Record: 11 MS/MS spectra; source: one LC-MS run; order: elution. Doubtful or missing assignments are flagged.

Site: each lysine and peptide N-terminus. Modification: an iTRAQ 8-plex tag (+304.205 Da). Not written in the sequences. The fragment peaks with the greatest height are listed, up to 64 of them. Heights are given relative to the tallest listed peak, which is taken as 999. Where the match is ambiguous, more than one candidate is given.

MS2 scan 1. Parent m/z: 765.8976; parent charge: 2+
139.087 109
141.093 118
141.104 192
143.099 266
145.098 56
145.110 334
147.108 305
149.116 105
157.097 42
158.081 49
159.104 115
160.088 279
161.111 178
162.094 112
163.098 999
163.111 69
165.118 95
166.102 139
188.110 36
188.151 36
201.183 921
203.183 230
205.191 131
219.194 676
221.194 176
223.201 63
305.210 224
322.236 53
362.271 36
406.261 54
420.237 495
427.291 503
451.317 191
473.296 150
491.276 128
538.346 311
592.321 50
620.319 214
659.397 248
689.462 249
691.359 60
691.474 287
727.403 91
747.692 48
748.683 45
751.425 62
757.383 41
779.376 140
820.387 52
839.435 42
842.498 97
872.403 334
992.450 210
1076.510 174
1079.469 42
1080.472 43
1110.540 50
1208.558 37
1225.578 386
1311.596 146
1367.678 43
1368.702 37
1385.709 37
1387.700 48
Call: DAEAEGDSK via the M+1 peak
Confidence in the match: secure
Explained intensity: 19%
Bonds covered: 7 of 8
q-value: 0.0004
Precursor neutral mass: 1529.781 Da (M+1 peak)
Interpreted peaks: 305.21: cleaved tag | 420.24: b1 | 451.32: y1 | 491.28: b2 | 538.35: y2 | 592.32: a3 | 620.32: b3 | 691.36: b4 | 820.39: b5 | 839.44: y5 | 992.45: b7 | 1079.47: b8 | 1080.47: b8 iso1 | 1110.54: y8

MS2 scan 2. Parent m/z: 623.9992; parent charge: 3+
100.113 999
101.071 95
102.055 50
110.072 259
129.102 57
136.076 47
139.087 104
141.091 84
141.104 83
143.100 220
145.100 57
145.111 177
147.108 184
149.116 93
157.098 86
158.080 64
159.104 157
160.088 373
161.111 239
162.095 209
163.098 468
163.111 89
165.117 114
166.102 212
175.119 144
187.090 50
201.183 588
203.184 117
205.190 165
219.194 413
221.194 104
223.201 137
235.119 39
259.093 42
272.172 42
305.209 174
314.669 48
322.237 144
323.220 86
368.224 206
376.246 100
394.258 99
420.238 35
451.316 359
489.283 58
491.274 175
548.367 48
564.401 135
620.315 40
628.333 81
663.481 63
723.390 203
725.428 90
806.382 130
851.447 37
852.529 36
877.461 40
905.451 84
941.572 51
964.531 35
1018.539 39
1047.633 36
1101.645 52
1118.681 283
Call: AN(+0.98)HSM(+15.99)DTEVLK
Confidence in the match: uncertain
Precursor neutral mass: 1868.976 Da
Interpreted peaks: 102.06: imm E | 110.07: imm H | 305.21: cleaved tag | 314.67: b3++ | 376.25: b1 | 451.32: y1 | 491.27: b2 | 564.40: y2 | 628.33: b3

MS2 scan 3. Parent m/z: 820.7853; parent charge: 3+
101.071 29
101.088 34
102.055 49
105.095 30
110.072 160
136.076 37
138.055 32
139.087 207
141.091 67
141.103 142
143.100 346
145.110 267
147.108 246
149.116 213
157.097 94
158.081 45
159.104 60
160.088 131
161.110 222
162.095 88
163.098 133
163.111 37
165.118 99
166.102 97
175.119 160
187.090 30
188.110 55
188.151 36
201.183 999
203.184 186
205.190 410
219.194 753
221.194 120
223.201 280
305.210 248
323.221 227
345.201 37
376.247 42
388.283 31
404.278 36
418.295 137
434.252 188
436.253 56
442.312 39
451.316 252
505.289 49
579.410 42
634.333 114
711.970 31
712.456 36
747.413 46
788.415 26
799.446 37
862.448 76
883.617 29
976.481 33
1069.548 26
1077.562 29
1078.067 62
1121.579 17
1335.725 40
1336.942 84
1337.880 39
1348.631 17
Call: EAELDNNEELDKK via the M+1 peak
Confidence in the match: probable
Explained intensity: 15%
Bonds covered: 9 of 12
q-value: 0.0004
Precursor neutral mass: 2459.334 Da (M+1 peak)
Interpreted peaks: 102.06: imm E | 305.21: cleaved tag | 434.25: b1 | 442.31: y2++ | 451.32: y1 | 505.29: b2 | 634.33: b3 | 747.41: b4 | 799.45: y8++ | 862.45: b5 | 883.62: y2 | 976.48: b6 | 1348.63: b9

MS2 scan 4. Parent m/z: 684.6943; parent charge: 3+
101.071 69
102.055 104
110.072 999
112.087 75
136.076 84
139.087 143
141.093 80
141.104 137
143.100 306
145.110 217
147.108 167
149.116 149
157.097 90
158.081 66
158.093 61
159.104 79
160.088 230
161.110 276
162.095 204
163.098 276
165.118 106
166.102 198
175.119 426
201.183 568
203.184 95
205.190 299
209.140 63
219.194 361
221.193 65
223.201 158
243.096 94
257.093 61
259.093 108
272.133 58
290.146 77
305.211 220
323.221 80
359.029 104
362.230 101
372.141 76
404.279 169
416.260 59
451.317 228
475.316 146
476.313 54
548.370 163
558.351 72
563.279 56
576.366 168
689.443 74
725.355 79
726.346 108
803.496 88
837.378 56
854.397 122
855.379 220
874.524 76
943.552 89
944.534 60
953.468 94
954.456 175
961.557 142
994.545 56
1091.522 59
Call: GITINASHVEYTTAN(+0.98)R
Confidence in the match: secure
Explained intensity: 41%
Bonds covered: 13 of 15
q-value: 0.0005
Precursor neutral mass: 2051.061 Da
Interpreted peaks: 102.06: imm E | 110.07: imm H | 112.09: imm R-NH3 | 136.08: imm Y | 158.09: y1-NH3 | 175.12: y1 | 272.13: y2-H2O | 290.15: y2 | 305.21: cleaved tag | 362.23: b1 | 475.32: b2 | 548.37: a3 | 558.35: b3-H2O | 563.28: y5 | 576.37: b3 | 689.44: b4 | 726.35: y6 | 803.50: b5 | 837.38: y7-H2O | 855.38: y7 | 874.52: b6 | 943.55: b7-H2O | 944.53: b7-NH3 | 954.46: y8 | 961.56: b7 | 1091.52: y9

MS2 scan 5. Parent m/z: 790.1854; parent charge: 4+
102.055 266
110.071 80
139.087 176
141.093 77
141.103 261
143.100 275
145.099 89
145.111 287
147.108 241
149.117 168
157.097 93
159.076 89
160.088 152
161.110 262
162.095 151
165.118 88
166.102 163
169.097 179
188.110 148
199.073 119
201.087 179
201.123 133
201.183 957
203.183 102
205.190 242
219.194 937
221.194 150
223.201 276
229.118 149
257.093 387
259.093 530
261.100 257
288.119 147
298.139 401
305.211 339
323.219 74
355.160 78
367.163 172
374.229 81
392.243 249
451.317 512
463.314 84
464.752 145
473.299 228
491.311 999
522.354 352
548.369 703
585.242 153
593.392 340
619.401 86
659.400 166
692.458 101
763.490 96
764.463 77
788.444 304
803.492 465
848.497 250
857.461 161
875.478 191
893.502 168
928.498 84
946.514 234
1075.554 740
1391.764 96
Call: SVPAESAEVESAPSFKEPSAPK via the M+1 peak
Confidence in the match: secure
Explained intensity: 43%
Bonds covered: 12 of 21
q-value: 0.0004
Precursor neutral mass: 3156.712 Da (M+1 peak)
Interpreted peaks: 102.06: imm E | 288.12: int AES | 298.14: int PAE | 305.21: cleaved tag | 392.24: b1 | 451.32: y1 | 463.31: a2 | 473.30: b2-H2O | 491.31: b2 | 548.37: y2 | 619.40: y3 | 659.40: b4 | 764.46: int PSFK | 788.44: b5 | 803.49: y5 | 848.50: y10++ | 857.46: b6-H2O | 875.48: b6 | 893.50: int PSFKE | 928.50: b7-H2O | 946.51: b7 | 1075.55: b8

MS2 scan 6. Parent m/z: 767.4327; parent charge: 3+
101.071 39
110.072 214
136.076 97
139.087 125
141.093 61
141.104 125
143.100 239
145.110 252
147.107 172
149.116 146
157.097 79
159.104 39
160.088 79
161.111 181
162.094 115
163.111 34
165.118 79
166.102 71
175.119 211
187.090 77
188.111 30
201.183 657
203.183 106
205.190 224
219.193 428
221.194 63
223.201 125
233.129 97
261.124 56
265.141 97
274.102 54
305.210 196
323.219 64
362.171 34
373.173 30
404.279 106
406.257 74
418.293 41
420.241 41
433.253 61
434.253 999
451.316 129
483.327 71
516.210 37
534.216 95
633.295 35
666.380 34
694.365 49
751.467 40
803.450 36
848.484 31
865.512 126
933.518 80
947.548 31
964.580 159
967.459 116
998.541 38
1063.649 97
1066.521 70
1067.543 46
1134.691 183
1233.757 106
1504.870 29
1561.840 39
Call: EPYTGDVVAVVNSGKR via the M+1 peak
Confidence in the match: secure
Explained intensity: 39%
Bonds covered: 11 of 15
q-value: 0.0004
Precursor neutral mass: 2299.276 Da (M+1 peak)
Interpreted peaks: 136.08: imm Y | 175.12: y1 | 274.10: int TGD | 305.21: cleaved tag | 362.17: int PYT | 373.17: int TGDV | 406.26: a1 | 433.25: y5++ | 434.25: b1 | 534.22: int PYTGD | 666.38: a3 | 694.37: b3 | 751.47: y4 | 803.45: y13++ | 848.48: y5-NH3 | 865.51: y5 | 933.52: y15++ | 947.55: y6-NH3 | 964.58: y6 | 967.46: b6 | 1063.65: y7 | 1066.52: b7 | 1134.69: y8 | 1233.76: y9 | 1504.87: y12

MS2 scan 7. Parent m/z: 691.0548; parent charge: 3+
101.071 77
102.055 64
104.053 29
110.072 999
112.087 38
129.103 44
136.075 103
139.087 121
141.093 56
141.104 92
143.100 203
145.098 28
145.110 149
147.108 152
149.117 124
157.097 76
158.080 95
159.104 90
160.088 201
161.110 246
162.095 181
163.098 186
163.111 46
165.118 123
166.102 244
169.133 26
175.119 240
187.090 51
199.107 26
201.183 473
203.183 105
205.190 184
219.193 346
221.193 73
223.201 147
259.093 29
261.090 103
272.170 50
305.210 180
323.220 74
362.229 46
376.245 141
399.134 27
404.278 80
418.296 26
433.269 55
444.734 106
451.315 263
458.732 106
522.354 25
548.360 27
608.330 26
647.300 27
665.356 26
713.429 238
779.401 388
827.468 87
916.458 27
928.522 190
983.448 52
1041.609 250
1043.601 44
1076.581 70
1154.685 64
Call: ATMGNHLLTNPVLQTR via the M+1 peak
Confidence in the match: secure
Explained intensity: 38%
Bonds covered: 10 of 15
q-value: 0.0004
Precursor neutral mass: 2070.143 Da (M+1 peak)
Interpreted peaks: 101.07: imm Q | 104.05: imm M | 110.07: imm H | 112.09: imm R-NH3 | 175.12: y1 | 305.21: cleaved tag | 376.25: b1 | 458.73: b6++ | 608.33: b3 | 665.36: b4 | 713.43: y6 | 779.40: b5 | 827.47: y7 | 916.46: b6 | 928.52: y8 | 1041.61: y9 | 1154.69: y10

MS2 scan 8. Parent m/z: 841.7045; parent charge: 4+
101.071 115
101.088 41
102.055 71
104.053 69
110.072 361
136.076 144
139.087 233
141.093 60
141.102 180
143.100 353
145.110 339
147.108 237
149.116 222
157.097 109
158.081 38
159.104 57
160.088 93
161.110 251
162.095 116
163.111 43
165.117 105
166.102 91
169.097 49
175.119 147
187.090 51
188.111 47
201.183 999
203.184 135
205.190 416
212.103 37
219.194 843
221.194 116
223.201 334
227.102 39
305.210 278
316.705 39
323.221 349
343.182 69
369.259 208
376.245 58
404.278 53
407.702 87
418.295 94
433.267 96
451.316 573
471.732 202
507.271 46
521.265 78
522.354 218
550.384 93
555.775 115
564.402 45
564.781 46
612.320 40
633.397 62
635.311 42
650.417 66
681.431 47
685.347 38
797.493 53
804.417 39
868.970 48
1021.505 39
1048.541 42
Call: QHDEQVSLYKEELEQTFQAK via the M+1 peak
Confidence in the match: probable
Explained intensity: 26%
Bonds covered: 9 of 19
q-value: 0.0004
Precursor neutral mass: 3362.789 Da (M+1 peak)
Interpreted peaks: 101.07: imm Q | 102.06: imm E | 110.07: imm H | 136.08: imm Y | 305.21: cleaved tag | 343.18: b3++ | 407.70: b4++ | 433.27: b1 | 451.32: y1 | 471.73: b5++ | 521.27: b6++ | 522.35: y2 | 555.78: b7-H2O++ | 564.78: b7++ | 612.32: b8-H2O++ | 650.42: y3

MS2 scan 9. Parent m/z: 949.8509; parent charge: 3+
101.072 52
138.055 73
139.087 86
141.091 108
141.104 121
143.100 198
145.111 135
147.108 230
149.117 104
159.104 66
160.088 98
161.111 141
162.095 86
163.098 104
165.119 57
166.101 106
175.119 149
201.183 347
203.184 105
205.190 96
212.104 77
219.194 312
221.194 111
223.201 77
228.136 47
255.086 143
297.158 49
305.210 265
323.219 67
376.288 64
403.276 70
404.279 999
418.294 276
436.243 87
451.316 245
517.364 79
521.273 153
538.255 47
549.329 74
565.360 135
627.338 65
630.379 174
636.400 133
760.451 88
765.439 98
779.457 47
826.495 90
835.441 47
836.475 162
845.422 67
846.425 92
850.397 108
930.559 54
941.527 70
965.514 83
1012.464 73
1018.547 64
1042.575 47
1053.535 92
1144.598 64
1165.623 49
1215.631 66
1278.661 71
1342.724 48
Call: VPEPVDTQTALINAQEAEANK via the M+1 peak
Confidence in the match: secure
Explained intensity: 35%
Bonds covered: 13 of 20
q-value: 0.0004
Precursor neutral mass: 2846.531 Da (M+1 peak)
Interpreted peaks: 101.07: imm Q | 305.21: cleaved tag | 376.29: a1 | 404.28: b1 | 451.32: y1 | 565.36: y2 | 630.38: b3 | 636.40: y3 | 765.44: y4 | 826.50: b5 | 836.48: y5 | 941.53: b6 | 965.51: y6 | 1042.58: b7 | 1278.66: y9 | 1342.72: b10

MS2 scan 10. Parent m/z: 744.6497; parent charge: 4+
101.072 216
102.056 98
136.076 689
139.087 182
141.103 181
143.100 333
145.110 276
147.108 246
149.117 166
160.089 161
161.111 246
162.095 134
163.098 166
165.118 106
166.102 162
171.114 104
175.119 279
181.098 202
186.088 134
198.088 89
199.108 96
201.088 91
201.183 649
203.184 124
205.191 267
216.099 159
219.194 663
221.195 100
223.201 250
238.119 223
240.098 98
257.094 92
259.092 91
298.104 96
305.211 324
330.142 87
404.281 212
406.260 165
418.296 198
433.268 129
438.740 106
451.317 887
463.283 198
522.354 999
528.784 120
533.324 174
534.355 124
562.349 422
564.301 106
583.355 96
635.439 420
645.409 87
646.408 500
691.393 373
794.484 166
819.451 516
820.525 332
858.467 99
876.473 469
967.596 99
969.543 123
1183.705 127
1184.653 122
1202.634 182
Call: TGVEQGPTAGYLAESQNFGQLAK via the M+1 peak
Confidence in the match: probable
Explained intensity: 44%
Bonds covered: 12 of 22
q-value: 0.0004
Precursor neutral mass: 2974.570 Da (M+1 peak)
Interpreted peaks: 101.07: imm Q | 102.06: imm E | 136.08: imm Y | 305.21: cleaved tag | 330.14: int SQN | 406.26: b1 | 451.32: y1 | 463.28: b2 | 522.35: y2 | 534.36: a3 | 562.35: b3 | 635.44: y3 | 691.39: b4 | 819.45: b5 | 820.53: y5 | 858.47: b6-H2O | 876.47: b6 | 967.60: y6 | 1202.63: b10

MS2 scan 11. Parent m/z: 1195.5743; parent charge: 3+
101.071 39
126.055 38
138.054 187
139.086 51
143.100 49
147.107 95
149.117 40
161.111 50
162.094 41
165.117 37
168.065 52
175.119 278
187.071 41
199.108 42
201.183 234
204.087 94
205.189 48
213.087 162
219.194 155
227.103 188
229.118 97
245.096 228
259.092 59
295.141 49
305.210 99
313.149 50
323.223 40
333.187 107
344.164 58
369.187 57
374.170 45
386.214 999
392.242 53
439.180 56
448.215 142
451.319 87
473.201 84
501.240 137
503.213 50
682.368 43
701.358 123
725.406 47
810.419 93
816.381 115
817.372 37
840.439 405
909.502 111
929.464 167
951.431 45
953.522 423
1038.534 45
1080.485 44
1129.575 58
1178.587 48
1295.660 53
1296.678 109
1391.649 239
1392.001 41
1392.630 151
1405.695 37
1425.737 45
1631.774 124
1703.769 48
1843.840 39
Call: SLGYDLPM(+15.99)VEEGEPDPEFESILDTVDPNR via the M+1 peak
Confidence in the match: secure
Explained intensity: 62%
Bonds covered: 16 of 28
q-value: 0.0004
Precursor neutral mass: 3583.701 Da (M+1 peak)
Interpreted peaks: 175.12: y1 | 187.07: int EG | 199.11: int EP-CO | 213.09: int PD | 227.10: int EP | 229.12: int DL | 245.10: int PM(+15.99) | 259.09: int EE | 305.21: cleaved tag | 344.16: int PM(+15.99)V | 369.19: y3-NH3 | 374.17: int PEF | 386.21: y3 | 392.24: b1 | 439.18: int EPDP | 473.20: int DLPM(+15.99) | 501.24: y4 | 503.21: int PEFE | 701.36: y6 | 725.41: b4 | 816.38: y7 | 840.44: b5 | 929.46: y8 | 953.52: b6 | 1129.58: y10 | 1296.68: b9 | 1405.70: y12 | 1425.74: b10 | 1631.77: y14 | 1843.84: y16

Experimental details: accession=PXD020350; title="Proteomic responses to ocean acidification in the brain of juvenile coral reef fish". The specimen is from Acanthochromis polyacanthus. The study examines how elevated CO2 (short-term, long-term developmental and inter-generational exposure) affects the brain proteome of 5-week-old juvenile spiny damselfish whose parents were either behaviourally sensitive or tolerant to elevated CO2. Pools of three brains per treatment and parental phenotype were labelled with iTRAQ 8-plex, giving two experiments (two family lines) each mixing four CO2 treatments for two parental phenotypes. Sample conditions: material: whole brain; time: juvenile, 5 weeks old; extract: protein, tryptic peptides, SCX fractionated; mixed channels: control and elevated CO2 (short-term, long-term, inter-generational) for sensitive and tolerant parental phenotypes. The protein sample was treated with trypsin for digestion. The peptides were measured on Q Exactive HF.